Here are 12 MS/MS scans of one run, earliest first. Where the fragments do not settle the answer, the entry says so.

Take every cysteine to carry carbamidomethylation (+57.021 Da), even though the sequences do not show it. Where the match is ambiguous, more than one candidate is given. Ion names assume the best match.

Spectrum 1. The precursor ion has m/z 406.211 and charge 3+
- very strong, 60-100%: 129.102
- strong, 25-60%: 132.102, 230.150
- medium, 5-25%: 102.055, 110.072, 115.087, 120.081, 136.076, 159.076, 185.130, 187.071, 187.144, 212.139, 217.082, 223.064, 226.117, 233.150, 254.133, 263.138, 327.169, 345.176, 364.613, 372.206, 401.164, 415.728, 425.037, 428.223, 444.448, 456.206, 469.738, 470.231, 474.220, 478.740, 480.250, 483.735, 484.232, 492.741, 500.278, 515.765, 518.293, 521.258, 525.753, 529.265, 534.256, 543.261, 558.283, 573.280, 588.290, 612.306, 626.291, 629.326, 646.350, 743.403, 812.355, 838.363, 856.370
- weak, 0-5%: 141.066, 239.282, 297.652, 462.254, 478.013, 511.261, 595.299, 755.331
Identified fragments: 102.06 = immonium E, 132.10 = y1, 212.14 = b2-H2O, 226.12 = int PQ, 230.15 = b2, 233.15 = y2, 327.17 = b3-H2O, 345.18 = b3, 372.21 = y6++, 428.22 = b7++, 456.21 = b4-H2O, 474.22 = b4, 483.74 = b8-H2O++, 484.23 = b8-NH3++, 492.74 = b8++, 500.28 = y4-H2O, 511.26 = int EPQR, 518.29 = y4, 534.26 = b9-H2O++, 543.26 = b9++, 558.28 = y9++, 612.31 = int PQRET, 629.33 = y5-NH3, 646.35 = y5, 743.40 = y6
Likeliest peptide: TKDEPQRETL
Match probability: 0.99
Share of listed intensity explained: 44%
Measured neutral mass: 1215.611 Da

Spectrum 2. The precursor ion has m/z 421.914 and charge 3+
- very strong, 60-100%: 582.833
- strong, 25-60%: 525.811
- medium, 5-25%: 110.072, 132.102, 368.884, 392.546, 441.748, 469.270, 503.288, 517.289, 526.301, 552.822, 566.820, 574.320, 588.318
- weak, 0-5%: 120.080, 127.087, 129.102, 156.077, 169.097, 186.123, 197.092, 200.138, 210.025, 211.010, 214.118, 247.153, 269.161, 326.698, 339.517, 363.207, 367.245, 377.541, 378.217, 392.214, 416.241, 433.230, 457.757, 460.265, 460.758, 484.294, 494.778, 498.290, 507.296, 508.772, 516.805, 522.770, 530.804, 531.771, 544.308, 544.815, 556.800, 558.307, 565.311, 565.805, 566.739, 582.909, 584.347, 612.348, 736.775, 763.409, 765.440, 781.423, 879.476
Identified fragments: 110.07 = immonium H, 132.10 = y1, 186.12 = a2, 197.09 = b2-NH3, 214.12 = b2, 269.16 = y2, 326.70 = y6++, 416.24 = parent-NH3+++, 441.75 = b8++, 460.27 = y8-H2O++, 460.76 = y8-NH3++, 469.27 = y8++, 498.29 = b9++, 516.81 = y9-H2O++, 525.81 = y9++, 558.31 = b10-NH3++, 566.82 = b10++, 574.32 = y10-NH3++, 582.83 = y10++, 584.35 = a5, 612.35 = b5, 781.42 = y7
Likeliest peptide: VNLREGGRLHL
Match probability: 0.99
Share of listed intensity explained: 62%
Measured neutral mass: 1262.720 Da

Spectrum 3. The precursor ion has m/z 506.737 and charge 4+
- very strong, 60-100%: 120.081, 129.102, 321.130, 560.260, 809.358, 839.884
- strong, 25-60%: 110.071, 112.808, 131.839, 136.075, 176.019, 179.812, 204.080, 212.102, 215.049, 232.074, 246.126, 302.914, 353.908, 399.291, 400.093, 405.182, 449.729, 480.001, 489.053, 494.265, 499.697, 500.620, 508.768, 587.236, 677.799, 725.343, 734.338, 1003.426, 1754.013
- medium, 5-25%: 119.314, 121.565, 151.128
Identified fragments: 110.07 = immonium H, 120.08 = immonium F, 204.08 = a2, 212.10 = int PN, 232.07 = b2, 405.18 = y6++, 560.26 = y14+++, 677.80 = y11++, 734.34 = y12++, 809.36 = y6, 839.88 = y14++, 1003.43 = y8
Likeliest peptide: ACLPNLDHVGHPTERCF picked at isotope +1
Match probability: 0.90
Share of listed intensity explained: 44%
Measured neutral mass: 2022.919 Da (M+1 peak)

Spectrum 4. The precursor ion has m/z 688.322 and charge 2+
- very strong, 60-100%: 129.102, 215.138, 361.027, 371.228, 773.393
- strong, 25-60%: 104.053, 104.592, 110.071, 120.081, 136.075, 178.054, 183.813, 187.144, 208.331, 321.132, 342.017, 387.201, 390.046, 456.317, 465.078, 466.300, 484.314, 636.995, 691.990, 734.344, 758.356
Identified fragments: none
Likeliest peptide: no confident match
Measured neutral mass: 1374.629 Da

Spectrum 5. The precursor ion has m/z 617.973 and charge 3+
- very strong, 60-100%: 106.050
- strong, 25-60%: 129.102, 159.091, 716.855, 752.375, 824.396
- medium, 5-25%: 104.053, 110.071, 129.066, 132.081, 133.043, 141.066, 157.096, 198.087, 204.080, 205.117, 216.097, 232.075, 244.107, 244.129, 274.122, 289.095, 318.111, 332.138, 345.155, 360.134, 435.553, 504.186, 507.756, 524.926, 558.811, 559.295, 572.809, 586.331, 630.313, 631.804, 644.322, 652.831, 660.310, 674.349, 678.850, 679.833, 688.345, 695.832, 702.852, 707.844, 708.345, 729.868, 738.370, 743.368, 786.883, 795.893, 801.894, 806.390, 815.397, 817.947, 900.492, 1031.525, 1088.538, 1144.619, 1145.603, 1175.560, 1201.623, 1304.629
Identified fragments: 104.05 = immonium M, 106.05 = y1, 129.07 = int AG, 129.10 = int GV-CO, 133.04 = immonium C(cam), 157.10 = int GV, 159.09 = immonium W, 198.09 = int GAS-H2O, 204.08 = int CA-CO, 205.12 = y2, 216.10 = int GAS, 232.08 = int CA, 244.11 = b2, 244.13 = y3-H2O, 274.12 = int IC, 289.10 = int CAG, 318.11 = int DAM, 345.16 = b3, 360.13 = int CAGA, 507.76 = b9-NH3++, 572.81 = b10++, 586.33 = b5, 644.32 = b11-NH3++, 652.83 = b11++, 679.83 = b12-NH3++, 688.35 = b12++, 707.84 = b13-H2O++, 708.35 = b13-NH3++, 716.86 = b13++, 743.37 = b14-H2O++, 752.38 = b14++, 786.88 = b15-H2O++, 795.89 = b15++, 815.40 = b16-H2O++, 824.40 = b16++, 900.49 = b8, 1031.53 = b9, 1144.62 = b10, 1304.63 = b11
Likeliest peptide: WGTKIKDAMICAGASGVS
Match probability: 0.99
Share of listed intensity explained: 79%
Measured neutral mass: 1850.897 Da

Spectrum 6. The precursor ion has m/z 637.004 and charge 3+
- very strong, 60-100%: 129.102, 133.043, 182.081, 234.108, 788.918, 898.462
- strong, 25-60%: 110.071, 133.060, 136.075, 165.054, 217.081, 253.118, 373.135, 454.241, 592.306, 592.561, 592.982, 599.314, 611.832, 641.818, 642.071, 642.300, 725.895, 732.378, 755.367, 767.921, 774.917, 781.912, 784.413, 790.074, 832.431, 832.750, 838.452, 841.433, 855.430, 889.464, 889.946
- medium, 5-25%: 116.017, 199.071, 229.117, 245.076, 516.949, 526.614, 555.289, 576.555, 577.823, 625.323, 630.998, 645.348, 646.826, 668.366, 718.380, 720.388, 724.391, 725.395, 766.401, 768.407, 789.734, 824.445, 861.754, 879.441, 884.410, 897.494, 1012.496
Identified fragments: 110.07 = immonium H, 217.08 = a2, 229.12 = y2-NH3, 245.08 = b2, 373.14 = b3, 577.82 = b10++, 631.00 = parent-H2O+++, 732.38 = b13++, 755.37 = y7, 766.40 = b7-H2O, 781.91 = b14++, 784.41 = b7, 824.45 = y15-NH3++, 832.43 = b15++, 889.46 = b16++, 897.49 = y16++
Likeliest peptide: N[Deamidated]EQVKAIKELGDHVTNL
Match probability: 0.98
Share of listed intensity explained: 21%
Measured neutral mass: 1907.990 Da

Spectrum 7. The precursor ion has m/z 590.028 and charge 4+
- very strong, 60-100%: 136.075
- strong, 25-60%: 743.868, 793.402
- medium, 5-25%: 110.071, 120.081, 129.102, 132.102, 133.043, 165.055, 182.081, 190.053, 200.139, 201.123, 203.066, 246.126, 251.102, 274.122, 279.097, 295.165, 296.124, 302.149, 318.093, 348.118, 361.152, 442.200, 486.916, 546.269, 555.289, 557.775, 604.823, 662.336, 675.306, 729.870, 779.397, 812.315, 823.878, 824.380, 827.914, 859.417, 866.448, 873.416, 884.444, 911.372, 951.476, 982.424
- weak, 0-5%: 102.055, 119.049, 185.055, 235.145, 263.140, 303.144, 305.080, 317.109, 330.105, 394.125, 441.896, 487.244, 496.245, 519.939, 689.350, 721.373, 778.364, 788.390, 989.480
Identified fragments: 120.08 = immonium F, 133.04 = immonium C(cam), 136.08 = immonium Y, 182.08 = y1, 185.06 = int SD-H2O, 201.12 = int IS, 203.07 = int SD, 235.15 = int YV-CO, 246.13 = int CI-CO, 263.14 = int YV, 274.12 = int CI, 279.10 = y2-NH3, 296.12 = y2, 317.11 = int SDN, 361.15 = int CIS, 394.13 = y3-NH3, 441.90 = b11+++, 496.25 = b12+++, 555.29 = b9++, 604.82 = b10++, 662.34 = b11++, 743.87 = b12++, 793.40 = b13++, 866.45 = b7, 873.42 = b14++
Likeliest peptide: ARKDTFFKDVDYVCISDNY picked at isotope +1
Match probability: 0.99
Share of listed intensity explained: 59%
Measured neutral mass: 2356.083 Da (M+1 peak)

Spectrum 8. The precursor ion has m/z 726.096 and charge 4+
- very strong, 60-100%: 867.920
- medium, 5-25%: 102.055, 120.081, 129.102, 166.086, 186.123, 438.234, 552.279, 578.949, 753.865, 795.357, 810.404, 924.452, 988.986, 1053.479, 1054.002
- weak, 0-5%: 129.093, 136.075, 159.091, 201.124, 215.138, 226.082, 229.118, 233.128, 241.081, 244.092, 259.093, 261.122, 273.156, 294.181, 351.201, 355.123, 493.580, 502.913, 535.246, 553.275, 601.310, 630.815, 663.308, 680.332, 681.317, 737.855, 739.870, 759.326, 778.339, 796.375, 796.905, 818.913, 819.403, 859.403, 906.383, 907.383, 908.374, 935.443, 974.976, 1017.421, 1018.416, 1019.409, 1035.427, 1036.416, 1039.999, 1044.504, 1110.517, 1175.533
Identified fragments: 102.06 = immonium E, 120.08 = immonium F, 136.08 = immonium Y, 166.09 = y1, 186.12 = int GK, 201.12 = int LD-CO, 226.08 = int EN-H2O, 229.12 = int LD, 233.13 = a2, 241.08 = int EE-H2O, 244.09 = int EN, 259.09 = int EE, 261.12 = b2, 273.16 = int SGK, 294.18 = y2, 351.20 = y3, 438.23 = y4, 502.91 = b12+++, 535.25 = y5-NH3, 552.28 = y5, 578.95 = b14+++, 663.31 = y6-H2O, 680.33 = b11++, 681.32 = y6, 753.87 = b12++, 778.34 = y7-NH3, 795.36 = y7, 810.40 = b13++, 859.40 = b14-NH3++, 867.92 = b14++, 906.38 = y8-H2O, 907.38 = y8-NH3, 924.45 = b15++, 988.99 = b16++, 1035.43 = y9-H2O, 1036.42 = y9-NH3, 1044.50 = b17-H2O++, 1110.52 = b18++
Likeliest peptide: PYVDRQNRICGFLDIEENENSGKF picked at isotope +1
Match probability: 0.98
Share of listed intensity explained: 77%
Measured neutral mass: 2900.355 Da (M+1 peak)

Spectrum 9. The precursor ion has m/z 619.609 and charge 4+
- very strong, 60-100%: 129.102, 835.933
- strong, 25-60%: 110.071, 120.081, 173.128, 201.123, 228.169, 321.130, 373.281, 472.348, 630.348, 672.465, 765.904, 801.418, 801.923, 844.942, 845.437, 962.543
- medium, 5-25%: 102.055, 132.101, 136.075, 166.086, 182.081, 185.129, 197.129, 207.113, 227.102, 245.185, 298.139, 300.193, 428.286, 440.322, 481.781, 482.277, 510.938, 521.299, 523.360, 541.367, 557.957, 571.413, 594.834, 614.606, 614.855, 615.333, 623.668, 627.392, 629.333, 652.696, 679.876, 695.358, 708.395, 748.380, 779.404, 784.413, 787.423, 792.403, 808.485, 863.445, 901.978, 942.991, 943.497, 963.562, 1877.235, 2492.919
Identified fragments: 102.06 = immonium E, 110.07 = immonium H, 132.10 = y1, 173.13 = int SL-CO, 197.13 = int VP, 201.12 = int SL, 227.10 = int PE, 228.17 = y4-NH3++, 245.19 = y2, 298.14 = int PEA, 300.19 = int TVV, 373.28 = y3, 428.29 = y8-NH3++, 440.32 = int VVKL, 472.35 = y4, 481.78 = b9++, 510.94 = b15+++, 521.30 = b10-H2O++, 571.41 = y5, 594.83 = b11++, 614.61 = parent-H2O++++, 614.86 = parent-NH3++++, 627.39 = b6, 630.35 = b12++, 672.47 = y6, 679.88 = b13++, 708.40 = b14++, 765.90 = b15++, 792.40 = b16-H2O++, 801.42 = b16++, 801.92 = b16++ iso1, 835.93 = b17-H2O++, 844.94 = b17++, 845.44 = b17++ iso1, 942.99 = b19-H2O++, 943.50 = b19-NH3++, 962.54 = b9
Likeliest peptide: KGRVSVPTHPEAVGDASLTVVKLL picked at isotope +2
Match probability: 0.99
Share of listed intensity explained: 67%
Measured neutral mass: 2474.407 Da (M+2 peak)

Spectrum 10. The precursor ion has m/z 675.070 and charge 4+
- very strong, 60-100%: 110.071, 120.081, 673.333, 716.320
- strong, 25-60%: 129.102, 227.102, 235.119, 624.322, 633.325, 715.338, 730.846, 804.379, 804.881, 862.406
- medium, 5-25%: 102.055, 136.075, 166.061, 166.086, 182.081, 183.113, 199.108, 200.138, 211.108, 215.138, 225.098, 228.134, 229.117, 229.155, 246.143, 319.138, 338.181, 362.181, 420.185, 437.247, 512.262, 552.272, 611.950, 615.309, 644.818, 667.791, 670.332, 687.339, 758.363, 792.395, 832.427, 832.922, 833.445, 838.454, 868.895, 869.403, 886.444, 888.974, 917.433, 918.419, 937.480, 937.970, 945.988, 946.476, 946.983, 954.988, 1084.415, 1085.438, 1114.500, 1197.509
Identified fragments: 102.06 = immonium E, 110.07 = immonium H, 120.08 = immonium F, 136.08 = immonium Y, 166.09 = y1, 199.11 = int PE-CO, 225.10 = b2, 227.10 = int PE, 338.18 = b3, 437.25 = b4, 552.27 = b5, 611.95 = y16+++, 644.82 = y11++, 673.33 = y12++, 687.34 = a6, 715.34 = b6, 730.85 = y13++, 792.40 = y7, 804.38 = y14++, 804.88 = y14++ iso1, 862.41 = b7, 868.90 = y15++, 869.40 = y15++ iso1, 917.43 = y16++, 1114.50 = b20-NH3++
Likeliest peptide: SHLVDYFPEFDGPQRDAQAAREF picked at isotope +2
Match probability: 0.99
Share of listed intensity explained: 55%
Measured neutral mass: 2696.251 Da (M+2 peak)

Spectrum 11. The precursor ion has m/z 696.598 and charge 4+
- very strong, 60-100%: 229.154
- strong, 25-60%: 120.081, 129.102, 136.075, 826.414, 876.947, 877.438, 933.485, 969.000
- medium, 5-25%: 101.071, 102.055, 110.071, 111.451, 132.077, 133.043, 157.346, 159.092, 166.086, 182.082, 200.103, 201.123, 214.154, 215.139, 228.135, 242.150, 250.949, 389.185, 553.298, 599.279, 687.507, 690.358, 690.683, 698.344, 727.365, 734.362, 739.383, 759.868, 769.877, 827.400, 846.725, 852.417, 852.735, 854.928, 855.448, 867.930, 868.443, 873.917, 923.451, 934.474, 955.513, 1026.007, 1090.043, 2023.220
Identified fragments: 101.07 = immonium Q, 102.06 = immonium E, 133.04 = immonium C(cam), 215.14 = int IT, 229.15 = y2, 389.19 = y3, 599.28 = b5, 698.34 = b6, 734.36 = b13++, 769.88 = b14++, 826.41 = b15++, 827.40 = b7, 867.93 = b16-H2O++, 868.44 = b16-NH3++, 876.95 = b16++, 933.49 = b17++, 934.47 = y17-NH3++, 969.00 = b18++, 1090.04 = b20++
Likeliest peptide: SRPEEVEAEAVNRAITIANQTNCPL picked at isotope +1
Match probability: 0.70
Not ruled out: SRPEEVEAEAVNRAITIANQTN[Deamidated]CPL, probability 0.20; SRPEEVEAEAVNRAITIAN[Deamidated]QTNCPL, probability 0.05
A deamidated peptide is hard to tell from a heavier isotope of the unmodified one.
Measured neutral mass: 2782.363 Da (M+1 peak)

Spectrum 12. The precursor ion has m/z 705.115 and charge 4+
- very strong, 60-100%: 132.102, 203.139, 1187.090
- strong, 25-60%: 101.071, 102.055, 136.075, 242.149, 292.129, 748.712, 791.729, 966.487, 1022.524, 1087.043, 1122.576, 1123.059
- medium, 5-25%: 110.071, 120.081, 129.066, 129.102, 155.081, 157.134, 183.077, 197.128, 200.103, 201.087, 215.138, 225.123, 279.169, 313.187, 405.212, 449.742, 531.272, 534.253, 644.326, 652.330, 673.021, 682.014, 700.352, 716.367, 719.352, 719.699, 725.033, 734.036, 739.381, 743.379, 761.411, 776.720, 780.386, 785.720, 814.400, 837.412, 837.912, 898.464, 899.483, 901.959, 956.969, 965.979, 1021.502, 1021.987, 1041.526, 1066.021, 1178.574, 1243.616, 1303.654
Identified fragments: 101.07 = a2, 102.06 = immonium E, 110.07 = immonium H, 129.07 = b2, 132.10 = y1, 136.08 = immonium Y, 183.08 = int EA-H2O, 200.10 = int QA, 201.09 = int EA, 203.14 = y2, 242.15 = int IQ, 292.13 = b3, 313.19 = y3-H2O, 405.21 = b4, 449.74 = b8++, 531.27 = b9++, 534.25 = b5, 644.33 = b16+++, 652.33 = b11++, 682.01 = b17+++, 700.35 = parent-H2O++++, 716.37 = b12++, 725.03 = b18+++, 748.71 = b19+++, 761.41 = b7, 780.39 = b13++, 791.73 = b20+++, 837.41 = b14++, 837.91 = b14++ iso1, 898.46 = b8, 956.97 = b16-H2O++, 965.98 = b16++, 966.49 = b16++ iso1, 1022.52 = b17++, 1087.04 = b18++, 1122.58 = b19++, 1178.57 = b20-NH3++, 1187.09 = b20++, 1243.62 = b21++, 1303.65 = b11
Likeliest peptide: AGYIEKVHYLEQQNKEIEAEIQAL picked at isotope +1
Match probability: 0.98
Share of listed intensity explained: 76%
Measured neutral mass: 2816.431 Da (M+1 peak)

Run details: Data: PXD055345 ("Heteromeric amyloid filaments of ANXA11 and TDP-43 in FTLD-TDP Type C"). This one is from Homo sapiens. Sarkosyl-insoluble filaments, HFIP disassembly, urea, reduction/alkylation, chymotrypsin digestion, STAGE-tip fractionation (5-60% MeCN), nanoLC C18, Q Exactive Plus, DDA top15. Recorded for this sample: material: prefrontal cortex, sarkosyl-insoluble filament extract; clinical group: FTLD-TDP type C; extract: sarkosyl-insoluble, chymotrypsin digest; fraction: 5. Protease: chymotrypsin. Mass spectrometer Q Exactive Plus, fragmentation HCD.